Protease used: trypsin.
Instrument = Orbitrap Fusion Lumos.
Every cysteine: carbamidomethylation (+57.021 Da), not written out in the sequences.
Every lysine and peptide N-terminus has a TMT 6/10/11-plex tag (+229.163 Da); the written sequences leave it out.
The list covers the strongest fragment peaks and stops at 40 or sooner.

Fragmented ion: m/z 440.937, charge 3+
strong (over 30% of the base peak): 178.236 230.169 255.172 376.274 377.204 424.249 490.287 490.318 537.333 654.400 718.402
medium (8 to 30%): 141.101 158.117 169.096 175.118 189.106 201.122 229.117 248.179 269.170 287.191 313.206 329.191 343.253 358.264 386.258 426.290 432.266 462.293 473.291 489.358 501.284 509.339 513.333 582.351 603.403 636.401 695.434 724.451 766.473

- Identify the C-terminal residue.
  Lysine, symbol K.

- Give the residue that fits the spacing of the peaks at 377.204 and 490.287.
  Spacing 113.083 -> leucine or isoleucine (L/I), residue mass 113.084.

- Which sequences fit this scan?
  M[Oxidation]LLDLNK - confident

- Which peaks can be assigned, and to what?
  376.274: y1 | 490.318: y2 | 603.403: y3 | 377.204: b1 | 490.287: b2 | 718.402: b4 | 358.264: y1-H2O | 473.291: y2-NH3 | 426.290: b2-CH4SO | 654.400: b4-CH4SO | 462.293: a2 | 230.169: tag ion